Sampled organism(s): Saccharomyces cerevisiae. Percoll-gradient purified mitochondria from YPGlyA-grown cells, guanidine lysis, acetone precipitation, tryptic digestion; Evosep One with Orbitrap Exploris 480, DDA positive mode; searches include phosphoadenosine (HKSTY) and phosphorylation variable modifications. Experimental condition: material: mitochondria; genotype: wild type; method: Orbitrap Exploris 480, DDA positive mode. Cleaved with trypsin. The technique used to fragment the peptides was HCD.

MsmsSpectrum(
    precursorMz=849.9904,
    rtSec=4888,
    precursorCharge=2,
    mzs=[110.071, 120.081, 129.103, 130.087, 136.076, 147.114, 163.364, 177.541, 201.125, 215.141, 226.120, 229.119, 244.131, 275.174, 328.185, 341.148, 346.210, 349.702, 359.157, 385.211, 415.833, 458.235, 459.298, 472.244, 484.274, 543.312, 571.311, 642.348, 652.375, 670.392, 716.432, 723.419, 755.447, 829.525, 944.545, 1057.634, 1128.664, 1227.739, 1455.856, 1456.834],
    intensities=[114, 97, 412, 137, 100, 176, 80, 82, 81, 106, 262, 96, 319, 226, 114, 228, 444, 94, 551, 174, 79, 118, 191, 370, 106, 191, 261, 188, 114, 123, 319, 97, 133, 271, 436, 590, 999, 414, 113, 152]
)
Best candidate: DKDLVALDLGSLIAGAK
Estimated confidence: 99%
Calculated monoisotopic mass: 1697.9564 Da | Precursor error: +5.8 ppm | Matched intensity: 79% | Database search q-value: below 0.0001 | From protein: Heat shock protein 78, mitochondrial (HSP78, P33416) | Location: 171-187 | Protein's organism: Saccharomyces cerevisiae | Observed mass: 1697.966 Da | Residues whose order the peaks leave open: D1-K2, G10-L12, G15-A16
Peaks accounted for: 147.11 = y1 | 275.17 = y3 | 346.21 = y4 | 459.30 = y5 | 716.43 = y8 | 829.53 = y9 | 944.55 = y10 | 1057.63 = y11 | 1128.66 = y12 | 1227.74 = y13 | 1455.86 = y15 | 244.13 = b2 | 359.16 = b3 | 472.24 = b4 | 571.31 = b5 | 642.35 = b6 | 755.45 = b7 | 129.10 = y1-H2O | 130.09 = y1-NH3 | 201.13 = y2-NH3 | 226.12 = b2-H2O | 341.15 = b3-H2O | 229.12 = int DL